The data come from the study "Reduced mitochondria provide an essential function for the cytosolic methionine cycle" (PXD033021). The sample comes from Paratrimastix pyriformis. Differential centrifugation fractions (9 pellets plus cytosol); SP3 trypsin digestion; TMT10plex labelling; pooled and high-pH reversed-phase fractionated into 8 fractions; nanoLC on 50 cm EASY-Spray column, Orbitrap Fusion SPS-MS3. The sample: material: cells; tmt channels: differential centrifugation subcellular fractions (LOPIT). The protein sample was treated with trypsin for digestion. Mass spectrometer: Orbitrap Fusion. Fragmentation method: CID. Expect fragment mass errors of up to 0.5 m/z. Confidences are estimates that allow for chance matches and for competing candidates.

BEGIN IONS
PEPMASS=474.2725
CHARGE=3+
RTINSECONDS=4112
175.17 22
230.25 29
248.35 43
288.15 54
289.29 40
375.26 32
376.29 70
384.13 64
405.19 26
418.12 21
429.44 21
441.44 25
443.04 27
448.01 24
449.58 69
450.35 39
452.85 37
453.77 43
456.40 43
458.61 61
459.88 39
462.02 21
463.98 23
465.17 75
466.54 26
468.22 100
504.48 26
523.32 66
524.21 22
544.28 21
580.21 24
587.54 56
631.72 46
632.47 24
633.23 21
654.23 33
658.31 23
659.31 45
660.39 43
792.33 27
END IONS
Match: [+229.1629]-HVATEMFK[+229.1629] (0.99)
PTMs: a TMT 6/10/11-plex tag on the N-terminus and a TMT 6/10/11-plex tag on K8 | Elemental formula: C59[13C]8H107N13[15N]2O16S | Theoretical neutral mass: 1419.7950 Da | Precursor error: +0.5 ppm | Explained intensity: 29% | Bond coverage: 4 of 7 | Source protein: 60S ribosomal protein L7a (PAPYR_7921, Q3SAE0) | Precursor neutral mass: 1419.796 Da | Residues whose order the peaks leave open: H1-A3, T4-E5
Assignments: y1 = 376.29 | y2 = 523.32 | y3 = 654.23 | y5²⁺ = 443.04 | b5²⁺ = 384.13 | b6²⁺ = 449.58 | prec-H2O³⁺ = 468.22 | y2+i = 524.21